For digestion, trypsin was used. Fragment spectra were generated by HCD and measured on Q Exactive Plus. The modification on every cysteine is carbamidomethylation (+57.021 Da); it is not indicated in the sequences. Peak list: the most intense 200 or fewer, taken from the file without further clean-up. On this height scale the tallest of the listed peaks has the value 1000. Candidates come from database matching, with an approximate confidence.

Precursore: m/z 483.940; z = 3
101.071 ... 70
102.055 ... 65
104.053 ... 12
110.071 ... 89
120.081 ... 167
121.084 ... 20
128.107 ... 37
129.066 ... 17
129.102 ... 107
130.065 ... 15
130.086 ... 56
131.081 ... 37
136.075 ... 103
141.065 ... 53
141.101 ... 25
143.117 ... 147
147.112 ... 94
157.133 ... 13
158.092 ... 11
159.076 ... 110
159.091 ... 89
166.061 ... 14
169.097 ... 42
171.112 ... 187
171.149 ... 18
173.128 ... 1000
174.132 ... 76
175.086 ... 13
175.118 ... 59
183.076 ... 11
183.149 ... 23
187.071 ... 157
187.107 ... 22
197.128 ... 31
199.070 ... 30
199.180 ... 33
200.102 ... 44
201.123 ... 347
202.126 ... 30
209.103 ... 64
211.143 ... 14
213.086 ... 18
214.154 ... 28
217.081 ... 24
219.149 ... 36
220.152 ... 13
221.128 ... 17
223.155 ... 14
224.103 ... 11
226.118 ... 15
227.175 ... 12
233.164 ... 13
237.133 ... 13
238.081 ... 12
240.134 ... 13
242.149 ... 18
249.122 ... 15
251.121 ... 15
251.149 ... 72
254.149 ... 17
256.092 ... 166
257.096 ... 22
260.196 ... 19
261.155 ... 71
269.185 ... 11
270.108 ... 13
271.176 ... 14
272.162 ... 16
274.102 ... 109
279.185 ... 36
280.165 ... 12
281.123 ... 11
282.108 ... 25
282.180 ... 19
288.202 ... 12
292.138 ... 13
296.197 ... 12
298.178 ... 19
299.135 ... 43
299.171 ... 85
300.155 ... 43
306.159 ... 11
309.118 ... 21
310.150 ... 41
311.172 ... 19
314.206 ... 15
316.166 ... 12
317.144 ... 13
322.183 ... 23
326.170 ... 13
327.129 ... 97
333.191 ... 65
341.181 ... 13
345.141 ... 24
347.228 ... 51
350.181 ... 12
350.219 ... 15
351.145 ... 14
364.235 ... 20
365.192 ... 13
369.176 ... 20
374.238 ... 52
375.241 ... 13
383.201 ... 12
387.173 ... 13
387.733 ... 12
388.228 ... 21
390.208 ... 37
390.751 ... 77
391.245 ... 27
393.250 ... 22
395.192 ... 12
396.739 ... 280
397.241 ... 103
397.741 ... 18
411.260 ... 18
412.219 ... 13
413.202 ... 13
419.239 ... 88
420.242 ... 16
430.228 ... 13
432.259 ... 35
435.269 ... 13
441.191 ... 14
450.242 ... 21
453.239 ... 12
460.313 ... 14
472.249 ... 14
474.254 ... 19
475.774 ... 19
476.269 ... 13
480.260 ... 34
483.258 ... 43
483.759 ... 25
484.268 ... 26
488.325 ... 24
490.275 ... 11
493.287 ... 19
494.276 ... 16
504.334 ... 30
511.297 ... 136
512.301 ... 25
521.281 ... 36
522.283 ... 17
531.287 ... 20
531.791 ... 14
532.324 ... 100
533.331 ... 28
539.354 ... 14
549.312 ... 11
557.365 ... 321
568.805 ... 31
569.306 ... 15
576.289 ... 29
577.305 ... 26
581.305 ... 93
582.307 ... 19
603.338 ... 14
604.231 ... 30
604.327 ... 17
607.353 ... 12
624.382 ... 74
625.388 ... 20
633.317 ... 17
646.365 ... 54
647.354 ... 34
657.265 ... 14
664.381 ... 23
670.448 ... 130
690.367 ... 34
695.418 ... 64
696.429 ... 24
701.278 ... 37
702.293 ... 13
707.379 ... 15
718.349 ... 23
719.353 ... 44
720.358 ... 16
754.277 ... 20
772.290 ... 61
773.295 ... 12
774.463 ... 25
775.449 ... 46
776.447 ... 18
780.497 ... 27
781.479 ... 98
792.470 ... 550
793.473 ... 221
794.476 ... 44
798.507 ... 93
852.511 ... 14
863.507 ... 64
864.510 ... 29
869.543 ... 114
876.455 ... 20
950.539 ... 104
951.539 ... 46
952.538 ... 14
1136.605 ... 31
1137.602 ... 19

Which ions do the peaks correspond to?
* 147.112 = y1 +K
* 261.155 = y2 +N
* 131.081 = y2++
* 374.238 = y3 +L
* 511.297 = y4 +H
* 624.382 = y5 +L
* 695.418 = y6 +A
* 792.470 = y7 +P
* 396.739 = y7++
* 863.507 = y8 +A
* 432.259 = y8++
* 950.539 = y9 +S
* 475.774 = y9++
* 1136.605 = y11 +GE
* 568.805 = y11++
* 201.123 = b2 +SL
* 314.206 = b3 +L
* 129.102 = y1-H2O
* 130.086 = y1-NH3
* 493.287 = y4-H2O
* 494.276 = y4-NH3
* 607.353 = y5-NH3
* 775.449 = y7-NH3
* 388.228 = y7-NH3++
* 531.287 = y10-H2O++
* 296.197 = b3-H2O
* 173.128 = a2
* 141.065 = int(SA-H2O)
* 141.101 = int(AP-CO)
* 159.076 = int(SA)
* 169.097 = int(AP)
* 187.071 = int(GE)
* 199.070 = int(ES-H2O)
* 199.180 = int(LL-CO)
* 217.081 = int(ES)
* 223.155 = int(LH-CO)
* 227.175 = int(LL)
* 240.134 = int(APA)
* 251.149 = int(LH)
* 256.092 = int(GES-H2O)
* 274.102 = int(GES)
* 282.180 = int(PAL)
* 300.155 = int(LGE)
* 345.141 = int(GESA)
* 364.235 = int(LHL)
* 365.192 = int(HLN)
* 419.239 = int(PALH)
* 435.269 = int(ALHL)
* 532.324 = int(PALHL)
* 646.365 = int(PALHLN)
* 102.055 = imm. E
* 110.071 = imm. H
* 174.132 = a2 13C
* 202.126 = b2 13C
* 257.096 = int(GES-H2O) 13C
* 375.241 = y3 13C
* 397.241 = y7++ 13C
* 397.741 = y7++ 13C2
* 420.242 = int(PALH) 13C
* 512.301 = y4 13C
* 531.791 = y10-H2O++ 13C
* 533.331 = int(PALHL) 13C
* 569.306 = y11++ 13C
* 625.388 = y5 13C
* 776.447 = y7-NH3 13C
* 793.473 = y7 13C
* 794.476 = y7 13C2
* 864.510 = y8 13C
* 951.539 = y9 13C
* 952.538 = y9 13C2
* 1137.602 = y11 13C

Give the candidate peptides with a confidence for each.
SLLGESAPALHLNK, 99%
Probably co-isolated: VAQLPLSLK/2 at m/z 484.81, with b2 171.112, y2 260.196, b3 299.171, y3 347.228, y4 460.313, y5 557.365, y6 670.448, y7 798.507, y8 869.543